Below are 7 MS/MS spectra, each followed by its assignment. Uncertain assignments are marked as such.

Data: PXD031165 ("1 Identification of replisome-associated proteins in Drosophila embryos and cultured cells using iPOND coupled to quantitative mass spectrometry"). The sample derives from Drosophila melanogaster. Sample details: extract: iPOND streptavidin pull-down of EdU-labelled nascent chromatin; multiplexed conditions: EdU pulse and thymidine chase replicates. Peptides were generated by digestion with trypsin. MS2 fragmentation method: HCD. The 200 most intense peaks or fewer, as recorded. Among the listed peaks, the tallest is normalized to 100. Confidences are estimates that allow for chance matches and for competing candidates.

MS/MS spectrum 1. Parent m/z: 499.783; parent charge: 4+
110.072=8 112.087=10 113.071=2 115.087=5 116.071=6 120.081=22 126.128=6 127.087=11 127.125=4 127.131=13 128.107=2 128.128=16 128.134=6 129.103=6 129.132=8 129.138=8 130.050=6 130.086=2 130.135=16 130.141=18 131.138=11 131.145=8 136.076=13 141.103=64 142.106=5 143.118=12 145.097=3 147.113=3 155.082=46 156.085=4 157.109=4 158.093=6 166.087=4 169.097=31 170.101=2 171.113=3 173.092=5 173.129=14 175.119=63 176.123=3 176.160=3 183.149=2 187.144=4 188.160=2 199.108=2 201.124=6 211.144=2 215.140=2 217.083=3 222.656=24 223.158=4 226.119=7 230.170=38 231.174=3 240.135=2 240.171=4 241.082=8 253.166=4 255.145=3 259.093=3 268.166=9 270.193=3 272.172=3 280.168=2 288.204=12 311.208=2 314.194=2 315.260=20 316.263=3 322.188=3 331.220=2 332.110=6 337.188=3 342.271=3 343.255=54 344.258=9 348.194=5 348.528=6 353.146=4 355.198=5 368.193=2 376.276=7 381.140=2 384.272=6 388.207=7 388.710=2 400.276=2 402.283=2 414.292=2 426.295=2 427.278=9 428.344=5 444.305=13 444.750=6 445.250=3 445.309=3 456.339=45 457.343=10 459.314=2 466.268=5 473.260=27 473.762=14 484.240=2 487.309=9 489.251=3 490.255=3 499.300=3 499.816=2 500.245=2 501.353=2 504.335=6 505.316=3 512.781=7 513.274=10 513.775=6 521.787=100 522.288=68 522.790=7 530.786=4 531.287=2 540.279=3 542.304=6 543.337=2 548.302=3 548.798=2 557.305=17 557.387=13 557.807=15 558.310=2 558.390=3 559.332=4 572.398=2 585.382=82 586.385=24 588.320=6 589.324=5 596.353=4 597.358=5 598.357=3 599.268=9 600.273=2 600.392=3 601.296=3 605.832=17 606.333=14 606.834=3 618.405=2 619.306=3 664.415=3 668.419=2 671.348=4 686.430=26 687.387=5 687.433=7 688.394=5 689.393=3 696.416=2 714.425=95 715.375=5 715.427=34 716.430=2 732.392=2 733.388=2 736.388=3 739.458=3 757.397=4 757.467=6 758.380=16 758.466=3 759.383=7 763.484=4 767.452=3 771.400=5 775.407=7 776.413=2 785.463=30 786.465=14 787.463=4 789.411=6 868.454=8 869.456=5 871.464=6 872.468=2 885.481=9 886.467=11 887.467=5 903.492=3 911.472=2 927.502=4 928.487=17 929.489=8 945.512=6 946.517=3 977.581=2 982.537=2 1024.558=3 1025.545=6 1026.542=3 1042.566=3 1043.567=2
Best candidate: [+229.1629]-IIEEAPAPGLSEDLRR with an M+1 precursor, secure
PTMs: a TMT 6/10/11-plex tag on the N-terminus
Bonds covered: 14 of 15
From protein: GM14617p (Mccc1, Q9V9T5)
Neutral mass: 1995.103 Da (M+1 peak)
Peak identities: 112.087 is immonium R-NH3; 126.128 is tag reporter; 127.087 is internal PG-CO; 127.125 is tag reporter; 127.131 is tag reporter; 128.128 is tag reporter; 128.134 is tag reporter; 129.132 is tag reporter; 129.138 is tag reporter; 130.135 is tag reporter; 130.141 is tag reporter; 131.138 is tag reporter; 131.145 is tag reporter; 141.103 is internal AP-CO; 142.106 is internal AP-CO M+1; 143.118 is internal GL-CO; 155.082 is internal PG; 156.085 is internal PG M+1; 157.109 is y1-H2O; 158.093 is y1-NH3; 169.097 is internal AP; 170.101 is internal AP M+1; 171.113 is internal GL; 173.129 is internal LS-CO; 175.119 is y1; 176.123 is y1 M+1; 201.124 is internal LS; 217.083 is internal SE; 222.656 is y3²⁺; 223.158 is y3²⁺ M+1; 226.119 is internal APG; 230.170 is cleaved tag; 231.174 is cleaved tag M+1; 240.135 is internal APA; 241.082 is internal EE-H2O; 259.093 is internal EE; 268.166 is internal PGL; 270.193 is internal LR; 280.168 is y4²⁺; 314.194 is y2-NH3; 315.260 is a1; 316.263 is a1 M+1; 331.220 is y2; 332.110 is internal SED; 337.188 is internal APAP; 343.255 is b1; 344.258 is b1 M+1; 348.194 is y9³⁺; 348.528 is y9³⁺ M+1; 355.198 is internal PGLS; 388.207 is y6²⁺; 388.710 is y6²⁺ M+1; 426.295 is y3-H2O; 427.278 is y3-NH3; 428.344 is a2; 444.305 is y3; 444.750 is y7²⁺; 445.250 is y7²⁺ M+1; 445.309 is y3 M+1; 456.339 is b2; 457.343 is b2 M+1; 473.260 is y8²⁺; 473.762 is y8²⁺ M+1; 484.240 is internal PGLSE; 512.781 is y9-H2O²⁺; 513.274 is y9-NH3²⁺; 513.775 is y9-NH3²⁺ M+1; 521.787 is y9²⁺; 522.288 is y9²⁺ M+1; 522.790 is y9²⁺ M+2; 542.304 is y4-NH3; 548.302 is y10-H2O²⁺; 557.305 is y10²⁺; 557.387 is a3; 557.807 is y10²⁺ M+1; 558.310 is y10²⁺ M+2; 558.390 is a3 M+1; 559.332 is y4; 585.382 is b3; 586.385 is b3 M+1; 599.268 is internal PGLSED; 600.273 is internal PGLSED M+1; 605.832 is y11²⁺; 606.333 is y11²⁺ M+1; 606.834 is y11²⁺ M+2; 671.348 is y5-NH3; 686.430 is a4; 687.433 is a4 M+1; 696.416 is b4-H2O; 714.425 is b4; 715.427 is b4 M+1; 716.430 is b4 M+2; 757.397 is y6-H2O; 757.467 is a5; 758.380 is y6-NH3; 758.466 is a5 M+1; 759.383 is y6-NH3 M+1; 767.452 is b5-H2O; 775.407 is y6; 776.413 is y6 M+1; 785.463 is b5; 786.465 is b5 M+1; 787.463 is b5 M+2; 871.464 is y7-NH3; 872.468 is y7-NH3 M+1; 927.502 is y8-H2O; 928.487 is y8-NH3; 929.489 is y8-NH3 M+1; 945.512 is y8; 946.517 is y8 M+1; 1024.558 is y9-H2O; 1025.545 is y9-NH3; 1026.542 is y9-NH3 M+1; 1042.566 is y9; 1043.567 is y9 M+1

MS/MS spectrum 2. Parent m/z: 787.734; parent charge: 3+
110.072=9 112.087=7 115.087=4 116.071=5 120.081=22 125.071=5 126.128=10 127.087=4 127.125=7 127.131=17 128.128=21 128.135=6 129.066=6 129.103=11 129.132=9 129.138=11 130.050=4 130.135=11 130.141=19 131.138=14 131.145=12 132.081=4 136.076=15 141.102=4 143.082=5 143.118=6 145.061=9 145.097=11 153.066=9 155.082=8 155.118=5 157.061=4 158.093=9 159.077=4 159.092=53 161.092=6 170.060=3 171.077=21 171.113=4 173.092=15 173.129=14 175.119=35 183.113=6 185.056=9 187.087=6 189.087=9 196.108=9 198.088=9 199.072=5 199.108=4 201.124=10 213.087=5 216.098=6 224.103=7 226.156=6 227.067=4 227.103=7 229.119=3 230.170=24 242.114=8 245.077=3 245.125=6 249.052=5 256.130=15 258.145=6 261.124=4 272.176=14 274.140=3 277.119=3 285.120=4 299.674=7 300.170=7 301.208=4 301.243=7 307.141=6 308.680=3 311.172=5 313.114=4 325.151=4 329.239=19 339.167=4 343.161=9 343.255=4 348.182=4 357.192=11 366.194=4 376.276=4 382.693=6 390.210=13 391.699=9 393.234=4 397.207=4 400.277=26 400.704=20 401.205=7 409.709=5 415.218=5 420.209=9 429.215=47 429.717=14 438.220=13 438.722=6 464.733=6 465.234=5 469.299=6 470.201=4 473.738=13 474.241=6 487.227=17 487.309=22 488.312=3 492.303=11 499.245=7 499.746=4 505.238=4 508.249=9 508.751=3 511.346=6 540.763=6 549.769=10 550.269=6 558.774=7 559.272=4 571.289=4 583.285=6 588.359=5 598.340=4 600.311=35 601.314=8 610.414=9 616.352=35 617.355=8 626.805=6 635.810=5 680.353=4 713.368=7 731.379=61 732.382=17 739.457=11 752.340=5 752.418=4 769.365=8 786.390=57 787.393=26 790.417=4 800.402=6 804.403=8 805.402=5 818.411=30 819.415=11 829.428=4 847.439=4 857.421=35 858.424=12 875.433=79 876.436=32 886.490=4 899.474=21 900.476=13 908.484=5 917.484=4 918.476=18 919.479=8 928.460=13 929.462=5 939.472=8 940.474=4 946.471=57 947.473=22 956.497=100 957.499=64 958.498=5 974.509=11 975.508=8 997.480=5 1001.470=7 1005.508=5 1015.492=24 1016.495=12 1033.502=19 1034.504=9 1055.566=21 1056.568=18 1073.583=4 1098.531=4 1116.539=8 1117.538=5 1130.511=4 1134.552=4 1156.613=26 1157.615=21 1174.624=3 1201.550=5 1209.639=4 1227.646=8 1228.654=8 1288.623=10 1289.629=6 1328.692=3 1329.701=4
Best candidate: no peptide assigned
Neutral mass: 2360.180 Da

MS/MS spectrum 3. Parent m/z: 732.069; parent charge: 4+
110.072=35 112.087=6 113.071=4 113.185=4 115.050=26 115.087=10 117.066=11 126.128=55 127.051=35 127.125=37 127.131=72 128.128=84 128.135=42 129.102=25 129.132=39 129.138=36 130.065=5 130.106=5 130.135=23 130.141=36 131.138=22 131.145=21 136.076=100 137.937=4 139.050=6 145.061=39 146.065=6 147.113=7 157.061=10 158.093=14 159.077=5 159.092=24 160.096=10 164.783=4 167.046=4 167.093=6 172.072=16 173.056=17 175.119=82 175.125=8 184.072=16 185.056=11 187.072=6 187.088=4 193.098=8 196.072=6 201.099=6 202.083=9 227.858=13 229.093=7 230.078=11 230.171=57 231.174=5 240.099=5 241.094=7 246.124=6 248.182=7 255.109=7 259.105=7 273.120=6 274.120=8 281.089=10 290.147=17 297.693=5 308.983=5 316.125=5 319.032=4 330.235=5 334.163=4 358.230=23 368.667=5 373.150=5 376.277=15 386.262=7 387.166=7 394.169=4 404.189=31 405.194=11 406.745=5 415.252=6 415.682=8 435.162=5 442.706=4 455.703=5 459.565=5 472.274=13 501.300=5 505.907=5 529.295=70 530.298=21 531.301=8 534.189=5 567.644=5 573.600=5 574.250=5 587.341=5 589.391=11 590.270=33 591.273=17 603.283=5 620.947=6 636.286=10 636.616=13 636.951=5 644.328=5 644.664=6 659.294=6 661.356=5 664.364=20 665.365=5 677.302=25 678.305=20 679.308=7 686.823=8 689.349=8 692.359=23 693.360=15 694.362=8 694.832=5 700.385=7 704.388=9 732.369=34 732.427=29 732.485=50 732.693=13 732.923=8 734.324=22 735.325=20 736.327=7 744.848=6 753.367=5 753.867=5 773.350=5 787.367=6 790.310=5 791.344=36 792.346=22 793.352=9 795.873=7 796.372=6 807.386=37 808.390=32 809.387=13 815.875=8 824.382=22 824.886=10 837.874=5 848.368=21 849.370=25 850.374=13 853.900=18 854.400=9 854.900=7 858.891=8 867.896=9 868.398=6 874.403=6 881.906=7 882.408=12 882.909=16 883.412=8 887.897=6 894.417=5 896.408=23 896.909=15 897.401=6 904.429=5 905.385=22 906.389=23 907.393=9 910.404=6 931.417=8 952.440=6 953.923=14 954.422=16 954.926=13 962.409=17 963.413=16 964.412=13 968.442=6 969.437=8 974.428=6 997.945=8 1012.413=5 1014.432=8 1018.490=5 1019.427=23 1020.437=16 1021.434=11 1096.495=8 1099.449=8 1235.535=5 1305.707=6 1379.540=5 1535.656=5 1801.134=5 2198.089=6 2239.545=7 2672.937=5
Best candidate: [+229.1629]-QGGGYDSGSGHRGSGGSGN[+0.9840]GGGGGGSWNDR with an M+1 precursor, probable
PTMs: a TMT 6/10/11-plex tag on the N-terminus and deamidation on N19
Bonds covered: 19 of 29
From protein: RNA-binding protein cabeza (caz, Q27294)
Neutral mass: 2924.247 Da (M+1 peak)
Peak identities: 110.072 is immonium H; 112.087 is immonium R-NH3; 115.050 is internal GG; 117.066 is internal SG-CO; 126.128 is tag reporter; 127.051 is internal SG-H2O; 127.125 is tag reporter; 127.131 is tag reporter; 128.128 is tag reporter; 128.135 is tag reporter; 129.132 is tag reporter; 129.138 is tag reporter; 130.135 is tag reporter; 130.141 is tag reporter; 131.138 is tag reporter; 131.145 is tag reporter; 136.076 is immonium Y; 145.061 is internal SG; 146.065 is internal SG M+1; 158.093 is y1-NH3; 159.092 is immonium W; 172.072 is internal GGG; 173.056 is internal GN[+0.9840]; 175.119 is y1; 184.072 is internal GSG-H2O; 202.083 is internal GSG; 229.093 is internal GGGG; 230.078 is internal ND; 230.171 is cleaved tag; 231.174 is cleaved tag M+1; 246.124 is internal SW-CO; 259.105 is internal GSGG; 273.120 is y2-NH3; 274.120 is internal SW; 290.147 is y2; 330.235 is a1; 358.230 is b1; 387.166 is y3-NH3; 404.189 is y3; 405.194 is y3 M+1; 415.252 is b2; 415.682 is y8-H2O²⁺; 472.274 is b3; 501.300 is a4; 529.295 is b4; 530.298 is b4 M+1; 531.301 is b4 M+2; 590.270 is y4; 591.273 is y4 M+1; 659.294 is y5-H2O; 664.364 is a5; 665.365 is a5 M+1; 677.302 is y5; 678.305 is y5 M+1; 679.308 is y5 M+2; 692.359 is b5; 693.360 is b5 M+1; 694.362 is b5 M+2; 694.832 is b12²⁺; 734.324 is y6; 735.325 is y6 M+1; 736.327 is y6 M+2; 791.344 is y7; 792.346 is y7 M+1; 793.352 is y7 M+2; 807.386 is b6; 808.390 is b6 M+1; 809.387 is b6 M+2; 848.368 is y8; 849.370 is y8 M+1; 850.374 is y8 M+2; 894.417 is b7; 905.385 is y9; 906.389 is y20-H2O²⁺; 962.409 is y10; 963.413 is y10 M+1; 964.412 is y10 M+2; 1019.427 is y11; 1020.437 is y11 M+1; 1021.434 is y11 M+2

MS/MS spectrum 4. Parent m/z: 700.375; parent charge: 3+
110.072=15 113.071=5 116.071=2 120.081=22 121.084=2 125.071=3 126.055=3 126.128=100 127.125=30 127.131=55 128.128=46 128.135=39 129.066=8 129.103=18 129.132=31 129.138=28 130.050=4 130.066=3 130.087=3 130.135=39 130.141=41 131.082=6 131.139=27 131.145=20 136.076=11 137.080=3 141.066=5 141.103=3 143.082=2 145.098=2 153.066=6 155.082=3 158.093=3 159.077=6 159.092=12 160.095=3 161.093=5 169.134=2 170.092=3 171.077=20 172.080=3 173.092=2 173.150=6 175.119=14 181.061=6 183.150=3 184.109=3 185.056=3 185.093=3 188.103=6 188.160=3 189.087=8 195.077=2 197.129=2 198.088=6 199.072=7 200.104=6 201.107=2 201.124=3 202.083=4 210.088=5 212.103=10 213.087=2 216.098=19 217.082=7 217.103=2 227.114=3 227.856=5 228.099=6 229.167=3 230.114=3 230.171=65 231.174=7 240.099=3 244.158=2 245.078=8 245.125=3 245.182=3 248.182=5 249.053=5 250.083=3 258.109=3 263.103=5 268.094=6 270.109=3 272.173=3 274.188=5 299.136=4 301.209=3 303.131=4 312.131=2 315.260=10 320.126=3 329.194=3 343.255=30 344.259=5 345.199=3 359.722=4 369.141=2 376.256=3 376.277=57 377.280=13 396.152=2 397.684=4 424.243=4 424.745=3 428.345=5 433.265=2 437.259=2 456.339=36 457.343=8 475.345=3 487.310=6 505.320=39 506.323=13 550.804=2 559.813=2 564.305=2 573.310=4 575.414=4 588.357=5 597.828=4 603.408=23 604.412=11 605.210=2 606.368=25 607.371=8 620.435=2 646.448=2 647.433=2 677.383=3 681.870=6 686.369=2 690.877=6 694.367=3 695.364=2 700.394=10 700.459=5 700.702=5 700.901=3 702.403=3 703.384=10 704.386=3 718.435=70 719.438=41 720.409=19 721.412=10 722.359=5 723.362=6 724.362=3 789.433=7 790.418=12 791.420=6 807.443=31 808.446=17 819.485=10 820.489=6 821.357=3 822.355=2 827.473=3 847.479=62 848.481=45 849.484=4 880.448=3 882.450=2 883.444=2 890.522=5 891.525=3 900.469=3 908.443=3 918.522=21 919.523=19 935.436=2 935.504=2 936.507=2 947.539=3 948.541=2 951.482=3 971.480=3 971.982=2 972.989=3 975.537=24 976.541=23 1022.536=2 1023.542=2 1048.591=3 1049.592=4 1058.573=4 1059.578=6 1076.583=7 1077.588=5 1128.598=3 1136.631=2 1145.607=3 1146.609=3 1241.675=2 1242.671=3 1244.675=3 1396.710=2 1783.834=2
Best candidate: [+229.1629]-LLFDEAGTSQSNTEK[+229.1629] with an M+1 precursor, secure
PTMs: a TMT 6/10/11-plex tag on the N-terminus and a TMT 6/10/11-plex tag on K15
Bonds covered: 14 of 14
From protein: Endonuclease G inhibitor, isoform A (EndoGI, Q9V3V9)
Neutral mass: 2098.103 Da (M+1 peak)
Peak identities: 120.081 is immonium F; 121.084 is immonium F M+1; 126.128 is tag reporter; 127.125 is tag reporter; 127.131 is tag reporter; 128.128 is tag reporter; 128.135 is tag reporter; 129.066 is internal AG; 129.132 is tag reporter; 129.138 is tag reporter; 130.135 is tag reporter; 130.141 is tag reporter; 131.082 is internal GT-CO; 131.139 is tag reporter; 131.145 is tag reporter; 141.066 is internal GT-H2O; 159.077 is internal GT; 161.093 is internal TS-CO; 171.077 is internal TS-H2O; 172.080 is internal TS-H2O M+1; 188.103 is internal SQ-CO; 189.087 is internal TS; 198.088 is internal SQ-H2O; 202.083 is internal SN; 212.103 is internal AGT-H2O; 216.098 is internal SQ; 217.082 is internal DE-CO; 217.103 is internal SQ M+1; 230.114 is internal AGT; 230.171 is cleaved tag; 231.174 is cleaved tag M+1; 240.099 is internal EAG-H2O; 244.158 is y2-H2O²⁺; 245.078 is internal DE; 258.109 is internal EAG; 263.103 is internal FD; 303.131 is internal SQS; 315.260 is a1; 343.255 is b1; 344.259 is b1 M+1; 376.277 is y1; 377.280 is y1 M+1; 428.345 is a2; 456.339 is b2; 457.343 is b2 M+1; 487.310 is y2-H2O; 505.320 is y2; 506.323 is y2 M+1; 575.414 is a3; 588.357 is y3-H2O; 603.408 is b3; 604.412 is b3 M+1; 606.368 is y3; 607.371 is y3 M+1; 694.367 is p-NH3³⁺; 702.403 is y4-H2O; 703.384 is y4-NH3; 704.386 is y4-NH3 M+1; 718.435 is b4; 719.438 is b4 M+1; 720.409 is y4; 721.412 is y4 M+1; 789.433 is y5-H2O; 790.418 is y5-NH3; 791.420 is y5-NH3 M+1; 807.443 is y5; 808.446 is y5 M+1; 819.485 is a5; 820.489 is a5 M+1; 847.479 is b5; 848.481 is b5 M+1; 849.484 is b5 M+2; 890.522 is a6; 891.525 is a6 M+1; 918.522 is b6; 919.523 is b6 M+1; 935.504 is y6; 936.507 is y6 M+1; 947.539 is a7; 948.541 is a7 M+1; 975.537 is b7; 976.541 is b7 M+1; 1022.536 is y7; 1023.542 is y7 M+1; 1048.591 is a8; 1049.592 is a8 M+1; 1058.573 is b8-H2O; 1059.578 is b8-H2O M+1; 1076.583 is b8; 1077.588 is b8 M+1; 1145.607 is b9-H2O; 1146.609 is b9-H2O M+1

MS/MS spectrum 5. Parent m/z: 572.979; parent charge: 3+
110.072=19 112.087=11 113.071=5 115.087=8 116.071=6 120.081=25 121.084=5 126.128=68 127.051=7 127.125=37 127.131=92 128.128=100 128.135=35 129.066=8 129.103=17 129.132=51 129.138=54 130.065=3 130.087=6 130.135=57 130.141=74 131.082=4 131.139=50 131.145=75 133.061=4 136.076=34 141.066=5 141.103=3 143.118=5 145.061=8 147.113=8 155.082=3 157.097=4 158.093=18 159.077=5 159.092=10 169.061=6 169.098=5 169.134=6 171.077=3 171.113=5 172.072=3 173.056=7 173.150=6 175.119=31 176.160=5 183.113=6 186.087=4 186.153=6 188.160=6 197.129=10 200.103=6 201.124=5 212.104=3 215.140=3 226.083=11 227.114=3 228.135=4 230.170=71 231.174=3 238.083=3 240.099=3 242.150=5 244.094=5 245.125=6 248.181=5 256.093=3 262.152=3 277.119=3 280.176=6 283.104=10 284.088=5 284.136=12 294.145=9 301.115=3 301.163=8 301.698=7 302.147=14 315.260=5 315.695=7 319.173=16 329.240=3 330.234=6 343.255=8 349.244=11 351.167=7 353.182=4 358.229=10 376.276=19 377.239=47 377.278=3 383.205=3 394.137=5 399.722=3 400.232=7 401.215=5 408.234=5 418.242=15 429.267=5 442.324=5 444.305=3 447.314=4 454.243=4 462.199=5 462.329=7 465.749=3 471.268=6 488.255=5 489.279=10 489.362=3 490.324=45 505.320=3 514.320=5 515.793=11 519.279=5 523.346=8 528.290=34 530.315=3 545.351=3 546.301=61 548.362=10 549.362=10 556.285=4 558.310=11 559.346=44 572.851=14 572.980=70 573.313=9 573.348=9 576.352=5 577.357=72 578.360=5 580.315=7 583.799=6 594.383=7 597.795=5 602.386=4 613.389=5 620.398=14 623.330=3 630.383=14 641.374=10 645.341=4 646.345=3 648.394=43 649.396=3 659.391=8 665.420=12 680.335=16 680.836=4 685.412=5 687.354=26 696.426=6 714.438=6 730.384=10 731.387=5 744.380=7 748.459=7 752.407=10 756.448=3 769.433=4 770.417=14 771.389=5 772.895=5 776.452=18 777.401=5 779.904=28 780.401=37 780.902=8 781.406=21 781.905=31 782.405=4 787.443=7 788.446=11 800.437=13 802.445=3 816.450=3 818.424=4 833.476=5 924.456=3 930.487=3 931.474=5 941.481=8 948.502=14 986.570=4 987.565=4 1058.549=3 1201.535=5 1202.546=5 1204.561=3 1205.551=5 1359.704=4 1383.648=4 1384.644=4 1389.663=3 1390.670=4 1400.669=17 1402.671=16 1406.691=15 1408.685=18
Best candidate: unidentified
Neutral mass: 1715.915 Da

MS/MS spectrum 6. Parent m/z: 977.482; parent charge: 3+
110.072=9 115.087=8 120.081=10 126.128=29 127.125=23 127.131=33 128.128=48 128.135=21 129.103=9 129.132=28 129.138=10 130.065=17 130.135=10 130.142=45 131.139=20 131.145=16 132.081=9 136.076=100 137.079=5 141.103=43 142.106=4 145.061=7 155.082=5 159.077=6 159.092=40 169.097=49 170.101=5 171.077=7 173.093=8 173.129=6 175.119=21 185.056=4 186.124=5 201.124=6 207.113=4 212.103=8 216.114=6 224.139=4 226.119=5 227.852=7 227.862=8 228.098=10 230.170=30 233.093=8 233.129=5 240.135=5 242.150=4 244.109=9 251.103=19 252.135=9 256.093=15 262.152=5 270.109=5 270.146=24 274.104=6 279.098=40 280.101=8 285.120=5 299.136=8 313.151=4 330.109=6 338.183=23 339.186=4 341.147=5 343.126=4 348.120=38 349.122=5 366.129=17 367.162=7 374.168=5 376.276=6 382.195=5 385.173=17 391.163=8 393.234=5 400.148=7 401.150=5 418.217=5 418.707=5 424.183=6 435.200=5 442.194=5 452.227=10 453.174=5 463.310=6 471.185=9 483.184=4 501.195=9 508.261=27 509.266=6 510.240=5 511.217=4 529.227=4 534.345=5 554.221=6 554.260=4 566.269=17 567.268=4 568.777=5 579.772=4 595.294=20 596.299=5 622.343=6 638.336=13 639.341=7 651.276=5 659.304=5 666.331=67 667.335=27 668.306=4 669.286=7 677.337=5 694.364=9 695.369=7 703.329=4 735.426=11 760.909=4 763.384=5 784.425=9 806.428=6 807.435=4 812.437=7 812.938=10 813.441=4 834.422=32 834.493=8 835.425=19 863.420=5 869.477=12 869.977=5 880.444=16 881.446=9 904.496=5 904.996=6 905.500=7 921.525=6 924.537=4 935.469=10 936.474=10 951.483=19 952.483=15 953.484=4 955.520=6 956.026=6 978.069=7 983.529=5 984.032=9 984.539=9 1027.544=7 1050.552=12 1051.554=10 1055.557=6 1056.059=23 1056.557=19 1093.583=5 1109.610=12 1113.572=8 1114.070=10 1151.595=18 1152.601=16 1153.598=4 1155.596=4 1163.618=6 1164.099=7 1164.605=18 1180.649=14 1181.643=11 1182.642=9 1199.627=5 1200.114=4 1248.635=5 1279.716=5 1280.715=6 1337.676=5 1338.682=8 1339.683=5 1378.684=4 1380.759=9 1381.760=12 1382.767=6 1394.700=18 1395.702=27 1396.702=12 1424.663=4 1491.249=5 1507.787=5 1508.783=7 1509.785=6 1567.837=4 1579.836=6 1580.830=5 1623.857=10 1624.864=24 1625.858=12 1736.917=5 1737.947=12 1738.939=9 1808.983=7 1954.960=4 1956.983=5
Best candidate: YDSAPATDGSGTALGWTVAWK[+229.1629]NNYR, probable
PTMs: a TMT 6/10/11-plex tag on K21
Bonds covered: 14 of 24
From protein: Streptavidin (P22629)
Neutral mass: 2929.424 Da
Peak identities: 126.128 is tag reporter; 127.125 is tag reporter; 127.131 is tag reporter; 128.128 is tag reporter; 128.135 is tag reporter; 129.132 is tag reporter; 129.138 is tag reporter; 130.135 is tag reporter; 130.142 is tag reporter; 131.139 is tag reporter; 131.145 is tag reporter; 136.076 is immonium Y; 137.079 is immonium Y M+1; 159.092 is immonium W; 175.119 is y1; 230.170 is cleaved tag; 240.135 is internal APA; 242.150 is internal ALG; 251.103 is a2; 252.135 is internal PAT-H2O; 256.093 is internal DSA-H2O; 270.146 is internal PAT; 274.104 is internal DSA; 279.098 is b2; 280.101 is b2 M+1; 338.183 is y2; 339.186 is y2 M+1; 348.120 is b3-H2O; 349.122 is b3-H2O M+1; 366.129 is b3; 385.173 is internal PATD; 435.200 is y3-NH3; 442.194 is internal PATDG; 452.227 is y3; 529.227 is internal PATDGS; 566.269 is y4; 567.268 is y4 M+1; 812.437 is y11²⁺; 812.938 is y11²⁺ M+1; 813.441 is y11²⁺ M+2; 904.496 is y13²⁺; 904.996 is y13²⁺ M+1; 905.500 is y13²⁺ M+2; 983.529 is y15²⁺; 984.032 is y15²⁺ M+1; 984.539 is y15²⁺ M+2; 1055.557 is y17²⁺; 1109.610 is y6; 1163.618 is y7-NH3; 1180.649 is y7; 1181.643 is y7 M+1; 1182.642 is y7 M+2; 1279.716 is y8; 1280.715 is y8 M+1; 1380.759 is y9; 1381.760 is y9 M+1; 1382.767 is y9 M+2; 1623.857 is y11

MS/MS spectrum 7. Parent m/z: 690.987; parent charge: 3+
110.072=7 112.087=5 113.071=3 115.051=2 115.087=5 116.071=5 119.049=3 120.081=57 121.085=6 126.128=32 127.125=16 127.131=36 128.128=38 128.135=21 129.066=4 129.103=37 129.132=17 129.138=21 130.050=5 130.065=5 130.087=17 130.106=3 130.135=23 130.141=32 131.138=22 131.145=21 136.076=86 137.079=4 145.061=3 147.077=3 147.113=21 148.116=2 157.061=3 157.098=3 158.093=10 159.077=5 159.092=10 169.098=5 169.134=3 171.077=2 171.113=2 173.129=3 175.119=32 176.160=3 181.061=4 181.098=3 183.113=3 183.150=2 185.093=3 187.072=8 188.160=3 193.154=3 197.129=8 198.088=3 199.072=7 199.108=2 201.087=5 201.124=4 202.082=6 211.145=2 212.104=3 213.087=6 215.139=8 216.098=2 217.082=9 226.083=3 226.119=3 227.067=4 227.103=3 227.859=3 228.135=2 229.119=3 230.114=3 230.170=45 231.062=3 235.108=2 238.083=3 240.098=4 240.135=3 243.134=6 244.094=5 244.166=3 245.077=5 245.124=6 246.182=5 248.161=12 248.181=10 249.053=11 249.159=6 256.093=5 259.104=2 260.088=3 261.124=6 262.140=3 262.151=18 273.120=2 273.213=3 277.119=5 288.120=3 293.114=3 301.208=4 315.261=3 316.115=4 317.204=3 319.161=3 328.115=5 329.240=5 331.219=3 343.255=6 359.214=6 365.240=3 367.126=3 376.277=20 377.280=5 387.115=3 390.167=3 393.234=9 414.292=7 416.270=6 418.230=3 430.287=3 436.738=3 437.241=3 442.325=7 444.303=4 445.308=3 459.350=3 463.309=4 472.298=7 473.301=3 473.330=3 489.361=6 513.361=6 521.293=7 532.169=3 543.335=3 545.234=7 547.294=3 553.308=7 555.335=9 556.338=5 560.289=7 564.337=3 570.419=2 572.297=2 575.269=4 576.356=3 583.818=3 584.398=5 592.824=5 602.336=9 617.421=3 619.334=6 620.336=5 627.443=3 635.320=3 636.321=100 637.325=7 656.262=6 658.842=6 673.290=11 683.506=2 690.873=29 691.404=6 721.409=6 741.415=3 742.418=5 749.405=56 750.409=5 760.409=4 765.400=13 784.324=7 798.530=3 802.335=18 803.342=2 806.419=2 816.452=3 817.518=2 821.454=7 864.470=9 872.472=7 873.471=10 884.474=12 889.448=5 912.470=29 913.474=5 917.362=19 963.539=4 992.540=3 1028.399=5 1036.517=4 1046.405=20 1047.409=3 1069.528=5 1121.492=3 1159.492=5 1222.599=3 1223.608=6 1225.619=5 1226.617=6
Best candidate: [+229.1629]-YQDLYIEDEQD[-18.0106]GESR, favoured / [+229.1629]-YQDLYIEDEQDGE[-18.0106]SR, outside chance
Same sequence; the site is what is uncertain.
From protein: Rasputin (rin, Q9NH72)
Neutral mass: 2069.939 Da
Peak identities (best match): 112.087 is immonium R-NH3; 126.128 is tag reporter; 127.125 is tag reporter; 127.131 is tag reporter; 128.128 is tag reporter; 128.135 is tag reporter; 129.132 is tag reporter; 129.138 is tag reporter; 130.135 is tag reporter; 130.141 is tag reporter; 131.138 is tag reporter; 131.145 is tag reporter; 136.076 is immonium Y; 137.079 is immonium Y M+1; 158.093 is y1-NH3; 159.077 is internal GE-CO; 175.119 is y1; 187.072 is internal GE; 198.088 is internal QD[-18.0106]-CO; 199.072 is internal ES-H2O; 201.124 is internal DL-CO; 215.139 is internal IE-CO; 216.098 is y4-NH3²⁺; 217.082 is internal ES; 226.083 is internal QD[-18.0106]; 227.067 is internal ED-H2O; 229.119 is internal DL; 230.170 is cleaved tag; 243.134 is internal IE; 244.094 is internal QD; 245.077 is internal ED; 245.124 is y2-NH3; 262.151 is y2; 273.120 is y5²⁺; 365.240 is a1; 393.234 is b1; 521.293 is b2; 545.234 is y5; 636.321 is b3; 637.325 is b3 M+1; 656.262 is y6-NH3; 673.290 is y6; 721.409 is a4; 749.405 is b4; 750.409 is b4 M+1; 784.324 is y7-H2O; 802.335 is y7; 803.342 is y7 M+1; 884.474 is a5; 912.470 is b5; 913.474 is b5 M+1; 917.362 is y8; 1028.399 is y9-H2O; 1046.405 is y9; 1047.409 is y9 M+1; 1159.492 is y10